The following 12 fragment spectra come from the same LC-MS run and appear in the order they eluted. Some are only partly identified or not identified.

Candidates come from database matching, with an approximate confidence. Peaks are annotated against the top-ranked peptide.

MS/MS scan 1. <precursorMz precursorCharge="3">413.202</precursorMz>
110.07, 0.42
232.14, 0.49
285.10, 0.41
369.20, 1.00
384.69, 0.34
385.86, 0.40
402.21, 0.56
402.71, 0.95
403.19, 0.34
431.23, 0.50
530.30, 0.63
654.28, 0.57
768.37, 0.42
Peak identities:
232.14: y2
369.20: y3
768.37: y7
384.69: y7²⁺
285.10: b2
110.07: immonium H
Shortlist:
- M(+15.99)HAIGENVHGR with an M+1 precursor [strong]
Modifications: oxidation on M1
Calculated monoisotopic mass: 1235.5829 Da
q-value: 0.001
Residues whose order the peaks leave open: M1-H2, A3-I4, G5-V8, G10-R11

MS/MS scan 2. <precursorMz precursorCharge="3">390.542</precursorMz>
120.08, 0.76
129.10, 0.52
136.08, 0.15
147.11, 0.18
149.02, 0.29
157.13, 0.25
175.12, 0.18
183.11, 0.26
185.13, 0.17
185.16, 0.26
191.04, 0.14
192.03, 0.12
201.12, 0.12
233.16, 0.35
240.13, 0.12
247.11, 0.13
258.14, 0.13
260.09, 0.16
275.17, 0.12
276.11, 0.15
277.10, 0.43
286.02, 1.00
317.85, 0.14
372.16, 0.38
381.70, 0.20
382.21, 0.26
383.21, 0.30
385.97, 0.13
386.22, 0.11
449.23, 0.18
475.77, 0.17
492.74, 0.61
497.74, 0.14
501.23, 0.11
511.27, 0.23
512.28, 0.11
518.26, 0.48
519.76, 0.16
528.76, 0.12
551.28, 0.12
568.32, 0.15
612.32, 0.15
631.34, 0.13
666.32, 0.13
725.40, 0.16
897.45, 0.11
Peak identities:
175.12: y1
383.21: y3
511.27: y4
612.32: y5
725.40: y6
897.45: y8
449.23: y8²⁺
492.74: y9²⁺
185.13: b2
157.13: a2
260.09: internal-SGD
Shortlist:
- IASGDLTQHAR with an M+1 precursor [very strong]
Modifications: none
Calculated monoisotopic mass: 1167.5996 Da
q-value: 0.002
Residues whose order the peaks leave open: I1-A2, G4-D5, H9-A10

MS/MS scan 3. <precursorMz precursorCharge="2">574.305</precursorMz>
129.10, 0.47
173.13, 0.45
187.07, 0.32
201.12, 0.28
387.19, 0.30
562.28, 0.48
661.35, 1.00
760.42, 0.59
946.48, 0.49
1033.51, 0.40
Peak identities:
562.28: y5
661.35: y6
760.42: y7
946.48: y9
1033.51: y10
201.12: b2
387.19: b4
129.10: y1-H2O
173.13: a2
187.07: internal-GE
Shortlist:
- LSGEVVSAEQK with an M+1 precursor [very strong]
Modifications: none
Calculated monoisotopic mass: 1145.5928 Da
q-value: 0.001
Residues whose order the peaks leave open: G3-E4, S7-K11

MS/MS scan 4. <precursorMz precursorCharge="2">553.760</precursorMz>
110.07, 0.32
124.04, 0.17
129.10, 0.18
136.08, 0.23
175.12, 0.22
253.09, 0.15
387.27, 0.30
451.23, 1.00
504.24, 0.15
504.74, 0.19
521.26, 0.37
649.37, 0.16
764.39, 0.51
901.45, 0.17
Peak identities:
175.12: y1
387.27: y3
649.37: y5
764.39: y6
901.45: y7
451.23: y7²⁺
521.26: parent-CH4SO²⁺
253.09: internal-HD
110.07: immonium H
Shortlist:
- GM(+15.99)HDFDVLR with an M+1 precursor [very strong]
Modifications: oxidation on M2
Calculated monoisotopic mass: 1104.5022 Da
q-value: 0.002
Residues whose order the peaks leave open: G1-M2, F5-D6, V7-L8

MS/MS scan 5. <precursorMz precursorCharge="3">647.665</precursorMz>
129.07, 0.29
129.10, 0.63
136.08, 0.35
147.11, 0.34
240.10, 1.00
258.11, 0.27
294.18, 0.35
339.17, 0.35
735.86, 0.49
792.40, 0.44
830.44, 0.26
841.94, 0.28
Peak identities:
147.11: y1
294.18: y2
735.86: y12²⁺
792.40: y13²⁺
841.94: y14²⁺
258.11: b2
129.10: y1-H2O
240.10: b2-H2O
339.17: b3-H2O
136.08: immonium Y
Shortlist:
- EQVLDNAETYKQQVFK with an M+1 precursor [strong]
Modifications: none
Calculated monoisotopic mass: 1938.9687 Da
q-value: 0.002
Residues whose order the peaks leave open: E1-Q2, D5-V14

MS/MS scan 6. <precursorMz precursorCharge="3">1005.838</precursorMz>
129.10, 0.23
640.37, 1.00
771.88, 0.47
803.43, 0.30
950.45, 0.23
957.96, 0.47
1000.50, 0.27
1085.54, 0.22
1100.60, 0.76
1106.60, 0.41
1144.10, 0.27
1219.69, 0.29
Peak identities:
640.37: y6
803.43: y7
1100.60: y10
129.10: y1-H2O
Shortlist:
- FPNGNEAATALVDKDISGDPSIYPPAEVK [weak]
- FPNGNQAATALVDKDISGDPSIYPPAEVK with an M+1 precursor [very weak]
Different peptides fit this precursor.

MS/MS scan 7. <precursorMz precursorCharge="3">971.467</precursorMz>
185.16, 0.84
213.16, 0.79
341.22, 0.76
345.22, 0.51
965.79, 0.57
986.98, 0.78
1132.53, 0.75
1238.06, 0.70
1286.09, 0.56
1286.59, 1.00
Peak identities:
345.22: y3
1132.53: y11
986.98: y19²⁺
1286.09: y25²⁺
213.16: b2
341.22: b3
185.16: a2
1286.59: y25²⁺ iso1
Shortlist:
- VLQPAEDGEGEGFVLTHGVGWDASDIGR with an M+1 precursor [weak]

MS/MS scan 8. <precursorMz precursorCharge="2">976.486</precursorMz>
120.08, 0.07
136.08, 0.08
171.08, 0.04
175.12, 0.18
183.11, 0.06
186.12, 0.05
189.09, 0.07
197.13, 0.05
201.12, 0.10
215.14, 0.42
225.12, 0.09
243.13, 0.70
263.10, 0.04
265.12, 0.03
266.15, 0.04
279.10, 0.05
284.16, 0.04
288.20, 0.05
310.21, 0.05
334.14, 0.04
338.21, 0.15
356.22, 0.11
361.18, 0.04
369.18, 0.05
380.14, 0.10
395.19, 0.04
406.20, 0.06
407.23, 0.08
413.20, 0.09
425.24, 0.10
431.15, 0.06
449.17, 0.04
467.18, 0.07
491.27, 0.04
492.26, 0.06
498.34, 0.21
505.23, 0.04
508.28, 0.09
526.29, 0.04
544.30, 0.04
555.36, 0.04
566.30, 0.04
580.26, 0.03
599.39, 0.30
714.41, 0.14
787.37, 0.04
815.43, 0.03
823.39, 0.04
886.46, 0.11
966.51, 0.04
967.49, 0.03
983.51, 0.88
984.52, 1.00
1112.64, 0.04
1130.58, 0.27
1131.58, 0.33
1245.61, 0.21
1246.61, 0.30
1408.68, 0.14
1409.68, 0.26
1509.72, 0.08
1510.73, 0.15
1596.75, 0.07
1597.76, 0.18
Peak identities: no ion series assigned
Shortlist: no confident match

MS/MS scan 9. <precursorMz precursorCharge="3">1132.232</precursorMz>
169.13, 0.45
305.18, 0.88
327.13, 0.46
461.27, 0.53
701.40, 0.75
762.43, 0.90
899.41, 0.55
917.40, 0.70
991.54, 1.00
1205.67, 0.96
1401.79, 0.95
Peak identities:
305.18: y3
461.27: y5
762.43: y8
991.54: y10
1205.67: y12
1401.79: y14
701.40: y14²⁺
327.13: b4-H2O
899.41: b10-H2O
Shortlist:
- AGESEGSVTVSAPDNVYVNDPVTITQSLTGVTGK with an M+2 precursor [weak]

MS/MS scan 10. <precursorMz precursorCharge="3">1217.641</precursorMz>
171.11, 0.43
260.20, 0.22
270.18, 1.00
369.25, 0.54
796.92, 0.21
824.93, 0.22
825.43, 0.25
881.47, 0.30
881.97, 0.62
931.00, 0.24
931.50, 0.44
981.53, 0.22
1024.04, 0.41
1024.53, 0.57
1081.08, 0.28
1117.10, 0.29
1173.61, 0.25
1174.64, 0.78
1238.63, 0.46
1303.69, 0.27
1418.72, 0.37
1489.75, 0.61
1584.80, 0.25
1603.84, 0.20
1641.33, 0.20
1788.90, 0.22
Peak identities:
260.20: y2
1174.64: y11
1303.69: y12
1418.72: y13
1489.75: y14
1788.90: y17
171.11: b2
270.18: b3
369.25: b4
824.93: b15²⁺
881.47: b16²⁺
931.00: b17²⁺
1024.04: b19²⁺
1173.61: b22²⁺
825.43: b15²⁺ iso1
881.97: b16²⁺ iso1
931.50: b17²⁺ iso1
1024.53: b19²⁺ iso1
Shortlist:
- AVVVLDENDKVLHSELVGEIADEPNYDAALAVLK with an M+2 precursor [strong]
Modifications: none
Calculated monoisotopic mass: 3647.8934 Da
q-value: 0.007
Residues whose order the peaks leave open: A1-V2, L5-E15, G18-E19, P24-V32, L33-K34

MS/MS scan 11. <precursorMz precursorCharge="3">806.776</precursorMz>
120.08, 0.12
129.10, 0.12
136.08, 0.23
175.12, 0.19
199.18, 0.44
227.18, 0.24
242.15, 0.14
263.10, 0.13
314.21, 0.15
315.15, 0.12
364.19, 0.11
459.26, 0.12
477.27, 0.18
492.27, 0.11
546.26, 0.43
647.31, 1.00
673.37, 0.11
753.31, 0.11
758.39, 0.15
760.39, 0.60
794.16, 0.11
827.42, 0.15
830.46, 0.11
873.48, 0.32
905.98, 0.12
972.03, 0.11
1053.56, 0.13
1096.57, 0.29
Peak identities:
175.12: y1
546.26: y6
647.31: y7
760.39: y8
873.48: y9
758.39: y15²⁺
227.18: b2
314.21: b3
477.27: b4
673.37: b12²⁺
315.15: y7-H2O²⁺
492.27: y10-H2O²⁺
459.26: b4-H2O
199.18: a2
242.15: internal-LQ
364.19: internal-LSY
136.08: immonium Y
Shortlist:
- ILSYLQIAKEEGAQLLTGGGAER with an M+1 precursor [strong]
Modifications: none
Calculated monoisotopic mass: 2416.2962 Da
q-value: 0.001
Residues whose order the peaks leave open: L5-A8, K9-G12, A13-Q14, G18-E22

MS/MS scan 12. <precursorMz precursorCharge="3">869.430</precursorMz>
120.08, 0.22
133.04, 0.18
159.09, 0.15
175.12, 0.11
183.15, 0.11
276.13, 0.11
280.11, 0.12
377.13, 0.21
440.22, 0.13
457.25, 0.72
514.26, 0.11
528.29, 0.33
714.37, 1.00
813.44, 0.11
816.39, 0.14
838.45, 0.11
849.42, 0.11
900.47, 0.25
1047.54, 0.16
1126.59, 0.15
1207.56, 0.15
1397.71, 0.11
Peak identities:
175.12: y1
457.25: y4
528.29: y5
714.37: y6
813.44: y7
900.47: y8
1047.54: y9
1207.56: y10
276.13: b3
1126.59: b11
1397.71: b14
440.22: y4-NH3
120.08: immonium F
133.04: immonium C(cam)
159.09: immonium W
Shortlist:
- FGAQPIQVEGVDGVC(+57.02)FSVWAPNAR with an M+2 precursor [moderate]
- FGAQPIQVDGIDGVC(+57.02)FSVWAPNAR with an M+2 precursor [very weak]
Different peptides fit this precursor.

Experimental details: Metaproteomic analysis of biological traces recovered from historical garments to identify proteins from humans, microbes and other organisms. Thirteen textile samples were analysed. Sample details: material: biological traces on historical clothing; extract: SDS-PAGE single band, trypsin digest. The digesting enzyme was trypsin. Spectra were acquired on Orbitrap Astral.